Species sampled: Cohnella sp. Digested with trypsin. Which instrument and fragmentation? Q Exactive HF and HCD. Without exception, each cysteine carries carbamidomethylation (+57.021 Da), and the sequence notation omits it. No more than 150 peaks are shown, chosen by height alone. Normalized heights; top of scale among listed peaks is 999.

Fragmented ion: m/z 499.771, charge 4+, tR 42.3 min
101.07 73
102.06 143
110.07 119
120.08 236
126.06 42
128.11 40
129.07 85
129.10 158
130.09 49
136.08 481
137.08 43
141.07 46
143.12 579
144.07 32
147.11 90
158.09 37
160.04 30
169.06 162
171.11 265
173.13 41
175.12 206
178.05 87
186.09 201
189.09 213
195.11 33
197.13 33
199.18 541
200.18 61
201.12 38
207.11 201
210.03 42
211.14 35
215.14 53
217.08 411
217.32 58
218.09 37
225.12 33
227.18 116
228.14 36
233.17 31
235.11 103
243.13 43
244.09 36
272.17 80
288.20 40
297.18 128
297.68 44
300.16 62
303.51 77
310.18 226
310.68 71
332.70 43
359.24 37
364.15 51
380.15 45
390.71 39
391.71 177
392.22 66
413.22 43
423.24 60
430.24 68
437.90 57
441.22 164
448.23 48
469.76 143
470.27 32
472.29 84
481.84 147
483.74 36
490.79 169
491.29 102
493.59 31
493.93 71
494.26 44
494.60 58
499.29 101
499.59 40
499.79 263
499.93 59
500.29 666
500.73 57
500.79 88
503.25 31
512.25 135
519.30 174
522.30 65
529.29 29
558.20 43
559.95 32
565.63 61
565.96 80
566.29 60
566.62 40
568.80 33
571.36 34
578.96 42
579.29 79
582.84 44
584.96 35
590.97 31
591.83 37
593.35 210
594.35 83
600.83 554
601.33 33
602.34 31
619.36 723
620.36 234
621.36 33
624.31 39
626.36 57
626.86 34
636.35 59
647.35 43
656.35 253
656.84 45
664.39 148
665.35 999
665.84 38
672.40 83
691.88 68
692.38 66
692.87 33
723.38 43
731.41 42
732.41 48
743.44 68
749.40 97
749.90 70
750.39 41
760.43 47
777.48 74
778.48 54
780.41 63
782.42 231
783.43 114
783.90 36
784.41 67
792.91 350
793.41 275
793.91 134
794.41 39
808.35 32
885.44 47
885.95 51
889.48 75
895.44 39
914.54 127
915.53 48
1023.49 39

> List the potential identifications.
  LIGQSDMSHIHIAPHALR | 99%

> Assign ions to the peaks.
101.07 imm Q, 110.07 imm H, 158.09 y1-17, 175.12 y1, 199.18 a2, 200.18 a2 iso1, 227.18 b2, 288.20 y2, 297.18 y5^2, 297.68 y5^2 iso1, 332.70 y6^2, 359.24 y3, 582.84 y10^2, 593.35 y5, 594.35 y5 iso1, 626.36 y11^2, 626.86 y11^2 iso1, 664.39 y6, 691.88 y12^2, 692.38 y12^2 iso1, 749.40 y13^2, 749.90 y13^2 iso1, 777.48 y7, 778.48 y7 iso1, 783.90 y14-18^2, 784.41 y14-17^2, 792.91 y14^2, 793.41 y14^2 iso1, 793.91 y14^2 iso2, 794.41 y14^2 iso3, 885.44 y16^2, 885.95 y16^2 iso1, 914.54 y8